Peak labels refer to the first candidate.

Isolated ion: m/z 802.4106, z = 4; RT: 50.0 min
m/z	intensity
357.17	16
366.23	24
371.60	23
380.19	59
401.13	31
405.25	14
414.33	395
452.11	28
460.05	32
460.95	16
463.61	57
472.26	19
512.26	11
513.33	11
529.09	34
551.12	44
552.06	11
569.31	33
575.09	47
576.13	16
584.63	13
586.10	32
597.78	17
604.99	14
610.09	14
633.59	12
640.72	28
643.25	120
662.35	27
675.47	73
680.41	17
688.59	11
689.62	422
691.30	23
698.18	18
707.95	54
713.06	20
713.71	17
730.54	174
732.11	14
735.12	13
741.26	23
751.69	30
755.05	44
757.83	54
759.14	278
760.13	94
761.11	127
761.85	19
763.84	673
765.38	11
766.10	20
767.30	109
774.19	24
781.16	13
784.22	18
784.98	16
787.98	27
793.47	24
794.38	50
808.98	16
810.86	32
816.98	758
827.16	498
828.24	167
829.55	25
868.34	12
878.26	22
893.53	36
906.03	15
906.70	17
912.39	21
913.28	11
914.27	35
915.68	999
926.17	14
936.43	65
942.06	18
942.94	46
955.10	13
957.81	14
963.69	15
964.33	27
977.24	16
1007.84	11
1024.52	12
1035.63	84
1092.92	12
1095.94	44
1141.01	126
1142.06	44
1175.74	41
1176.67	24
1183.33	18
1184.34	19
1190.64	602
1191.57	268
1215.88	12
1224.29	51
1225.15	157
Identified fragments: {"y3": 401.13, "y9 2+": 414.33, "y5": 529.09, "b4": 575.09, "b4 M+1": 576.13, "y6": 586.10, "y7": 643.25, "y14 2+": 689.62, "b6-H2O": 741.26, "b6": 759.14, "b6 M+1": 760.13, "y25 3+": 816.98, "y9": 827.16, "y9 M+1": 828.24, "b17 2+": 915.68, "b8-NH3": 936.43, "y21 2+": 1035.63, "b21 2+": 1141.01, "b22 2+": 1190.64}
Putative IDs:
1) (tmt)-SSGNPSPPALGEGPRPVPPPC(cam)VPSGGGAPER - very high, 99%
Elemental formula: C135[13C]4H221N40[15N]O44S | Calculated monoisotopic mass: 3205.6141 Da | Mass error: -0.3 ppm | Matched intensity: 59% | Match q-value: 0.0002 | Protein: Tetratricopeptide repeat protein 9A (Ttc9, Q3V038) | Species: Mus musculus | Order not shown by the fragments: S1-N4, P5-S6, P7-L10, G11-V17, P18-C21, P23-S24, G27-A28, P29-R31

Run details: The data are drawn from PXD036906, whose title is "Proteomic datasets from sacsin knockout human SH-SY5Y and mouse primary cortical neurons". Derived from Mus musculus. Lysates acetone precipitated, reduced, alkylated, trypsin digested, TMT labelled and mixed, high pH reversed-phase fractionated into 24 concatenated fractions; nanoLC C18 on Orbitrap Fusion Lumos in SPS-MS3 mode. Digestion enzyme: trypsin. Fragmentation mode: CID. The fragment scans are low resolution (about ±0.5 m/z).